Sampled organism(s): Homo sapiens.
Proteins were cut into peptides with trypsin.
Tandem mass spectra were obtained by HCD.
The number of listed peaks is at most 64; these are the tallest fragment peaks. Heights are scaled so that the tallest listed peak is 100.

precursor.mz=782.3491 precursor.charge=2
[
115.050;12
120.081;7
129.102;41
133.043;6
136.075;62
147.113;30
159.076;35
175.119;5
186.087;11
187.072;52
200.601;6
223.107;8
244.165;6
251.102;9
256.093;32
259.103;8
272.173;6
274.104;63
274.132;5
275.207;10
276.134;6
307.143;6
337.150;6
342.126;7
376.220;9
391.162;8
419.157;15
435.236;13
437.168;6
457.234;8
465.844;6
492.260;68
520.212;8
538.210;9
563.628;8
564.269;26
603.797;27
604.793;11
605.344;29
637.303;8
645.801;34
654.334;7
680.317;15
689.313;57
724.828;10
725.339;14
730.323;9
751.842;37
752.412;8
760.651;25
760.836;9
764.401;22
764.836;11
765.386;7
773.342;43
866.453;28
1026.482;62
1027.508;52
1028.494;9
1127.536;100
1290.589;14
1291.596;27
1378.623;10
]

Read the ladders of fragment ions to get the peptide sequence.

The precursor's neutral mass is 1562.684 Da, given m/z 782.3491 and charge 2+.

y-ion ladder, read starting at the C-terminus, from H2O plus a proton (19.018):
y1 147.113: +128.095 = K
y2 275.207: +128.094 = K
y3 435.236: +160.029 = C(+57.02)
y4 492.260: +57.024 = G
y5 605.344: +113.084 = L/I
y6 752.412: +147.068 = F
y7 866.453: +114.041 = N
y8 1026.482: +160.029 = C(+57.02)
y9 1127.536: +101.054 = T
y10 1290.589: +163.053 = Y
Gap from the last y ion to MH+: 273.10 = a mass that would fit C(+57.02) + L/I, or S + W

b ions in order from the N-terminus, measured from a proton (1.007):
b? 187.072: +186.065 = a mass that would fit W, or A + D, or E + G
b? 274.104: +87.032 = S
b? 437.168: +163.064 = Y
b? 538.210: +101.042 = T

These singly charged ions give only part of the sequence: <186.065>SYTC[Carbamidomethyl]NFLGC[Carbamidomethyl]KK. Each L may be isoleucine.

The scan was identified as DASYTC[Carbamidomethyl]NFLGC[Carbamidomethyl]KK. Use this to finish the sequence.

186.065 = DA (calculated 186.064)
Its calculated mass is 1562.686 Da, and the precursor gives 1562.684.

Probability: 99%
Annotation: 120.081 = imm F, 129.102 = y1-H2O, 133.043 = imm C(cam), 136.075 = imm Y, 147.113 = y1, 159.076 = a2, 187.072 = b2, 223.107 = internal SY-CO, 251.102 = internal SY, 256.093 = b3-H2O, 274.104 = b3, 275.207 = y2, 419.157 = b4-H2O, 435.236 = y3, 437.168 = b4, 492.260 = y4, 520.212 = b5-H2O, 538.210 = b5, 564.269 = y9++, 605.344 = y5, 645.801 = y10++, 680.317 = y11-H2O++, 689.313 = y11++, 724.828 = y12++, 752.412 = y6, 773.342 = precursor-H2O++, 866.453 = y7, 1026.482 = y8, 1127.536 = y9, 1290.589 = y10